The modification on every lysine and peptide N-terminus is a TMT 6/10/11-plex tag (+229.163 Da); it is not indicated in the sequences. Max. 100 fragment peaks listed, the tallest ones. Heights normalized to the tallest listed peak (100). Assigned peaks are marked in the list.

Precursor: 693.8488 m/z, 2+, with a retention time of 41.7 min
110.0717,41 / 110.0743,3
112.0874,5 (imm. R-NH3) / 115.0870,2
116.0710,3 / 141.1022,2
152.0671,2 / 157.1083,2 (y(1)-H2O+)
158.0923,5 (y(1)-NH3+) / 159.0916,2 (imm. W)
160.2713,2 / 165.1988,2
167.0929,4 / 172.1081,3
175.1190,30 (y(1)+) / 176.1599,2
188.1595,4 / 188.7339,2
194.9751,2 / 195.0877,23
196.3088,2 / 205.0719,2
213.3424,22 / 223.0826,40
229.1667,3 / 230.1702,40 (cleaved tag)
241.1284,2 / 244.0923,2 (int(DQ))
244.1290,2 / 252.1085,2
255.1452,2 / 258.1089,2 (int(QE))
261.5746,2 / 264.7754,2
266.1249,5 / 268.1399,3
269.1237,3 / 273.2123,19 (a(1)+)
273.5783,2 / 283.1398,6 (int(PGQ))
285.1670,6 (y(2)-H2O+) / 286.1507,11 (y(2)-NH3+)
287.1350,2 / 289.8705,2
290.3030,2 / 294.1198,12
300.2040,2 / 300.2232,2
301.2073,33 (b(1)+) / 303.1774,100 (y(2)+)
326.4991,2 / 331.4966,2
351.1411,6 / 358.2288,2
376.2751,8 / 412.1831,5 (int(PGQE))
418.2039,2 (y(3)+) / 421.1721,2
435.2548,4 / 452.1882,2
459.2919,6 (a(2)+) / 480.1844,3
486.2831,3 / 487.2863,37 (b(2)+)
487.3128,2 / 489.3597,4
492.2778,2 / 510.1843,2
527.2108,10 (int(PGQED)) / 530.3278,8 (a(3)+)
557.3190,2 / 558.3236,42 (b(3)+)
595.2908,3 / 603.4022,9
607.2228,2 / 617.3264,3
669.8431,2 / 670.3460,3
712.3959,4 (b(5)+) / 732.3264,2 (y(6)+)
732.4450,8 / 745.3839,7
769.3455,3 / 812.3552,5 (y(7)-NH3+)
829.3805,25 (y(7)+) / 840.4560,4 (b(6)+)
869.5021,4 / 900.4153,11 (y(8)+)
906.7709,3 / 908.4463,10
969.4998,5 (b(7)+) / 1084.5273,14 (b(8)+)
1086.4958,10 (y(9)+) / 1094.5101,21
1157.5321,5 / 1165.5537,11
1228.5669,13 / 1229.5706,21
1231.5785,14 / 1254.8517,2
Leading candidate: AWAPGQEDQR (99%)
Monoisotopic mass: 1385.6891 Da
Precursor mass error: -4.3 ppm
Bonds covered: 9 of 9
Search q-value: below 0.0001
Protein match: Immunoglobulin-like and fibronectin type III domain-containing protein 1 (A0A3Q2HDI2)
Neutral mass: 1385.683 Da
Order taken from the database: none

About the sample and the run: Sample species: Equus caballus. The sample: strain: Warmblood; material: gluteus medius muscle; mixed groups: myofibrillar myopathy and control horses in one TMT10 set; extract: RIPA buffer protein extract, tryptic peptides. The sample was digested using trypsin. The peptides were measured on Q Exactive HF.